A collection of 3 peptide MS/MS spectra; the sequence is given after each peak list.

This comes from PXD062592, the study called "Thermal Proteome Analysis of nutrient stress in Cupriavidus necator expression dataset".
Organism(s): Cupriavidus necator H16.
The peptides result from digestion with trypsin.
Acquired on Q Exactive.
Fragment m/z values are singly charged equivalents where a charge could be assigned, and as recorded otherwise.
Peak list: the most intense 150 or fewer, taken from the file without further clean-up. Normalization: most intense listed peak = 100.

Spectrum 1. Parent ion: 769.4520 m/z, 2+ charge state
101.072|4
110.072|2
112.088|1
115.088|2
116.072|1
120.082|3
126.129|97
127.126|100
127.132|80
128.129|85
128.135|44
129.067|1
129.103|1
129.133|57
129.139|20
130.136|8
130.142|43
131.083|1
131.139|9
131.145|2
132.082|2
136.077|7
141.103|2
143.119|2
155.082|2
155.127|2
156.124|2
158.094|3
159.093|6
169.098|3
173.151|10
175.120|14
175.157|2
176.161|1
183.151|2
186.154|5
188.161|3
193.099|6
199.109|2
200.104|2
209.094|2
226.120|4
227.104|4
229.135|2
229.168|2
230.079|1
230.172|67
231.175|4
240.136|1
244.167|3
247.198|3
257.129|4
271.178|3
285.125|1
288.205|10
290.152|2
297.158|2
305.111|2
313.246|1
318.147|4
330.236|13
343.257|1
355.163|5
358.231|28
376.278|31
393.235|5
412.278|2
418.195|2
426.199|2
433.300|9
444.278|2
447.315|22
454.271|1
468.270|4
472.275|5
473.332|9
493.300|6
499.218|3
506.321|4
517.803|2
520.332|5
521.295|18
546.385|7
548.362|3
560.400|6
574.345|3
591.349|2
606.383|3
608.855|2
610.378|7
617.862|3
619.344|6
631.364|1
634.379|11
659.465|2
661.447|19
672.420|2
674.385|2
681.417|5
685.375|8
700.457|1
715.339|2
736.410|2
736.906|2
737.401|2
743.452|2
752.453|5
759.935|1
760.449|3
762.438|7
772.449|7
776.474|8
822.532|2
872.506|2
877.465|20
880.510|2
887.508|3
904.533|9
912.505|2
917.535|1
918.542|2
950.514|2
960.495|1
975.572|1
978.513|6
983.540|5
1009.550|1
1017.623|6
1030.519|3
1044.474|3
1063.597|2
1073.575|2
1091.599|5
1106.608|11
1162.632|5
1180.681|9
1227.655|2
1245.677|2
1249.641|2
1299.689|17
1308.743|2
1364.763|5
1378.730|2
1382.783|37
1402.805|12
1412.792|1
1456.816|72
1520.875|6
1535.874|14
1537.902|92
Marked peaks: y1 at 376.278, y2 at 447.315, y3 at 560.400, y4 at 661.447, y5 at 776.474, y6 at 904.533, y7 at 1017.623, y8 at 1180.681, b1 at 358.231, b2 at 521.295, b3 at 634.379, b4 at 762.438, b5 at 877.465, b6 at 978.513, b7 at 1091.599, b8 at 1162.632, y6-NH3 at 887.508, b6-H2O at 960.495, a1 at 330.236, a2 at 493.300, a3 at 606.383, a6 at 950.514, a7 at 1063.597, precursor-H2O^2 at 760.449, precursor at 1537.902, imm(Q) at 101.072, imm(Y) at 136.077, intact tag at 230.172, reporter at 126.129, reporter at 127.126, reporter at 127.132, reporter at 128.129, reporter at 128.135, reporter at 129.133, reporter at 129.139, reporter at 130.136, reporter at 130.142, reporter at 131.139, reporter at 131.145, intact tag M+1 at 231.175
Match: (tmt)-QYLQDTLAK(tmt)
Confidence in the match: secure
Also possible: none close
Elemental formula: C64[13C]8H118N14[15N]2O20; Theoretical neutral mass: 1536.8917 Da; Error: -1.5 ppm; Bond coverage: 8 of 8; Measured neutral mass: 1536.889 Da

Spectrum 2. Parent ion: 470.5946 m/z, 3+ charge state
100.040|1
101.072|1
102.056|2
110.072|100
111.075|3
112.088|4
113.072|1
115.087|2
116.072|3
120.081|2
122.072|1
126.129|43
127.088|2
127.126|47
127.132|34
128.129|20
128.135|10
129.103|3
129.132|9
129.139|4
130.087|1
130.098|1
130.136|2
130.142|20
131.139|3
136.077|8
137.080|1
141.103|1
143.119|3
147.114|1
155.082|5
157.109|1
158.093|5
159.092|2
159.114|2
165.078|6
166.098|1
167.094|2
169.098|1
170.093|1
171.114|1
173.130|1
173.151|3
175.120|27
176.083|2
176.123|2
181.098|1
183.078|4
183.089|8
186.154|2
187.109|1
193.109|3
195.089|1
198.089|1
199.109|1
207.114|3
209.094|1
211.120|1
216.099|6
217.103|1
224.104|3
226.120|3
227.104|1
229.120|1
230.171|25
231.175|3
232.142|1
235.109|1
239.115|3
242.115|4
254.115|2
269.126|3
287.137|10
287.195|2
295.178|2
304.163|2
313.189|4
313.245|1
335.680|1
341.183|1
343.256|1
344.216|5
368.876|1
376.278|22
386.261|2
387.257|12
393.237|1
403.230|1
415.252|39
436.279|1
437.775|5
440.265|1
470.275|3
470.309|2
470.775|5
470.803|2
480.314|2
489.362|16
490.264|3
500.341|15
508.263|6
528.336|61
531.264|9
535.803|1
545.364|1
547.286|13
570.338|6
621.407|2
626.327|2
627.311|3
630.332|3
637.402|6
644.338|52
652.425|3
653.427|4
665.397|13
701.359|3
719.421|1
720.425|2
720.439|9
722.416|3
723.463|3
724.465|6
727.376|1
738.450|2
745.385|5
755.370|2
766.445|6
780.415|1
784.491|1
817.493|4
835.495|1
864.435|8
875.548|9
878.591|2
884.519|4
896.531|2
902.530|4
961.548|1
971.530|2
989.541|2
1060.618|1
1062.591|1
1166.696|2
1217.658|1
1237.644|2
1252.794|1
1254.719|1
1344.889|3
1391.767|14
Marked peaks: y1 at 175.120, y2 at 304.163, y3 at 403.230, y4 at 490.264, y5 at 547.286, y6 at 644.338, y7 at 745.385, b1 at 287.195, b2 at 344.216, b3 at 415.252, b4 at 528.336, b5 at 665.397, b6 at 766.445, y1-H2O at 157.109, y1-NH3 at 158.093, y2-NH3 at 287.137, y6-H2O at 626.327, y6-NH3 at 627.311, y7-H2O at 727.376, y8-H2O at 864.435, b9-H2O at 989.541, b11-H2O at 1217.658, a3 at 387.257, a4 at 500.341, a5 at 637.402, a6 at 738.450, PG-CO internal at 127.088, PG internal at 155.082, SV-CO internal at 159.114, SV-H2O internal at 169.098, TP-CO internal at 171.114, TP-H2O internal at 181.098, SV internal at 187.109, TP internal at 199.109, HT-CO internal at 211.120, PGS-H2O internal at 224.104, VE internal at 229.120, HT internal at 239.115, PGS internal at 242.115, PGSV internal at 341.183, imm(E) at 102.056, imm(H) at 110.072, imm(R-NH3) at 112.088, intact tag at 230.171, reporter at 126.129, reporter at 127.126, reporter at 127.132, reporter at 128.129, reporter at 128.135, reporter at 129.132, reporter at 129.139, reporter at 130.136, reporter at 130.142, reporter at 131.139, imm(H) M+1 at 111.075, y1 M+1 at 176.123, intact tag M+1 at 231.175
Match: (tmt)-GGALHTPGSVER
Confidence in the match: secure
Also possible: none close
Elemental formula: C57[13C]4H101N18[15N]O19; Theoretical neutral mass: 1408.7626 Da; Error: -0.4 ppm; Bond coverage: 11 of 11; Measured neutral mass: 1408.762 Da

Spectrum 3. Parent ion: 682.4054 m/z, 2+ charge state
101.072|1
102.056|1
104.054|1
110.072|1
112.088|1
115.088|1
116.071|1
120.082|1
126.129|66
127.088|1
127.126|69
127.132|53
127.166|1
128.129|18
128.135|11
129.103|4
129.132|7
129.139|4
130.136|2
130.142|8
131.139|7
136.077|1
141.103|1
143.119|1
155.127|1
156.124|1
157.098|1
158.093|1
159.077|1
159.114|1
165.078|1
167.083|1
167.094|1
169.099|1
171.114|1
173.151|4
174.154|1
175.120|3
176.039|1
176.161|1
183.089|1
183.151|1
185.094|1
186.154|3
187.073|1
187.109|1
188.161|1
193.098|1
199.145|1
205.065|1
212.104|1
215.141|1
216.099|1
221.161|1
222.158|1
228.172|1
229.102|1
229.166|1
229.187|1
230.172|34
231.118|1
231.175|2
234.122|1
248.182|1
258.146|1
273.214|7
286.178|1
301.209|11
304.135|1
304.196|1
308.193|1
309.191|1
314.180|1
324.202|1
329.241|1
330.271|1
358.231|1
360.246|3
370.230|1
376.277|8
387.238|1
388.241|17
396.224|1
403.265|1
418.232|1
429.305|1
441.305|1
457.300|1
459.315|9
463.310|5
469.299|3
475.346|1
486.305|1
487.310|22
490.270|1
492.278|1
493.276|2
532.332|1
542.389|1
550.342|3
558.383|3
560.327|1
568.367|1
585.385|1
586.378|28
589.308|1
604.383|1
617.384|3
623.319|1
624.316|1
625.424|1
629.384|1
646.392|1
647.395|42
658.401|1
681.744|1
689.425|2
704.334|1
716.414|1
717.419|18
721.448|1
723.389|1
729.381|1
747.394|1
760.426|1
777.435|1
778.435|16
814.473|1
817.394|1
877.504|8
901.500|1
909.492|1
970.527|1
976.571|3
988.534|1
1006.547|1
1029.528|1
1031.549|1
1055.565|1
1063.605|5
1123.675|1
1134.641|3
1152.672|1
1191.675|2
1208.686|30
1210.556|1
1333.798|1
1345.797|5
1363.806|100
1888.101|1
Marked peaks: y1 at 376.277, y2 at 463.310, y3 at 550.342, y4 at 647.395, y4^2 at 324.202, y5 at 778.435, y6 at 877.504, y7 at 976.571, y8 at 1063.605, b1 at 301.209, b2 at 388.241, b3 at 487.310, b4 at 586.378, b5 at 717.419, b6 at 814.473, b7 at 901.500, b8 at 988.534, y3-H2O at 532.332, y4-H2O at 629.384, y5-H2O at 760.426, b2-H2O at 370.230, b3-H2O at 469.299, b4-H2O at 568.367, b8-H2O at 970.527, a1 at 273.214, a2 at 360.246, a3 at 459.315, a4 at 558.383, a5 at 689.425, precursor at 1363.806, PS-CO internal at 157.098, SV-CO internal at 159.114, PS-H2O internal at 167.083, SV-H2O internal at 169.099, PS internal at 185.094, SV internal at 187.109, VV internal at 199.145, MP internal at 229.102, VM internal at 231.118, SVV internal at 286.178, imm(M) at 104.054, intact tag at 230.172, reporter at 126.129, reporter at 127.126, reporter at 127.132, reporter at 128.129, reporter at 128.135, reporter at 129.132, reporter at 129.139, reporter at 130.136, reporter at 130.142, reporter at 131.139, intact tag M+1 at 231.175
Match: (tmt)-ASVVMPSSK(tmt)
Confidence in the match: secure
Also possible: none close
Elemental formula: C54[13C]8H108N12[15N]2O17S; Theoretical neutral mass: 1362.7947 Da; Error: +1.2 ppm; Bond coverage: 8 of 8; Measured neutral mass: 1362.796 Da